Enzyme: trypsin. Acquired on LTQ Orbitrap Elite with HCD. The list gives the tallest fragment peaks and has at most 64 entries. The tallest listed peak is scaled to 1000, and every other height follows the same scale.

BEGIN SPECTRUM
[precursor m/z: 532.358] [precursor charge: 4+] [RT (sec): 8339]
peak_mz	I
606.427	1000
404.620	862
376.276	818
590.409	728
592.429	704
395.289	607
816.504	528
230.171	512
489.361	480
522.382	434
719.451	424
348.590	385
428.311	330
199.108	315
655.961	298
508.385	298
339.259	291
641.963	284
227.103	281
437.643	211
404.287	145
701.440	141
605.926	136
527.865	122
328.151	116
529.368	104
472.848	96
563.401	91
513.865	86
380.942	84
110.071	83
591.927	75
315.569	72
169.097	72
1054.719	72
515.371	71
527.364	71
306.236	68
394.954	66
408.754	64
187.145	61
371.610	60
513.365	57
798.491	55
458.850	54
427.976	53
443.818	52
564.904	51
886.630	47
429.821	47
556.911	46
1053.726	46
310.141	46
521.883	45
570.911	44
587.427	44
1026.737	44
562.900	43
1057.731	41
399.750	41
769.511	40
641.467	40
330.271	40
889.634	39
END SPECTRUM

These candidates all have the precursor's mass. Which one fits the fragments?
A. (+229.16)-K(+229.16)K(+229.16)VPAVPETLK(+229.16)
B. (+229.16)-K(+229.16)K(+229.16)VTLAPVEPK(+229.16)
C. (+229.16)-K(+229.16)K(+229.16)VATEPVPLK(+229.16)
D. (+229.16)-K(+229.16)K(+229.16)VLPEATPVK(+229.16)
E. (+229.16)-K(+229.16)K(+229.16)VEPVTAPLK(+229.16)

The answer is A, (+229.16)-K(+229.16)K(+229.16)VPAVPETLK(+229.16).

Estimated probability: 99%
Ions assigned:
y1: 376.276
y2: 489.361
y3: 590.409
y4: 719.451
y5: 816.504
y5 2+: 408.754
b1: 587.427
b2 2+: 472.848
b2 3+: 315.569
b3 2+: 522.382
b3 3+: 348.590
b4 2+: 570.911
b4 3+: 380.942
b5 2+: 606.427
b5 3+: 404.620
b6 2+: 655.961
b6 3+: 437.643
y4-H2O: 701.440
y5-H2O: 798.491
y5-H2O 2+: 399.750
b3-NH3: 1026.737
b3-NH3 2+: 513.865
internal PA: 169.097
internal PE-CO: 199.108
internal PE: 227.103
internal PET-H2O: 310.141
internal PET: 328.151
whole tag: 230.171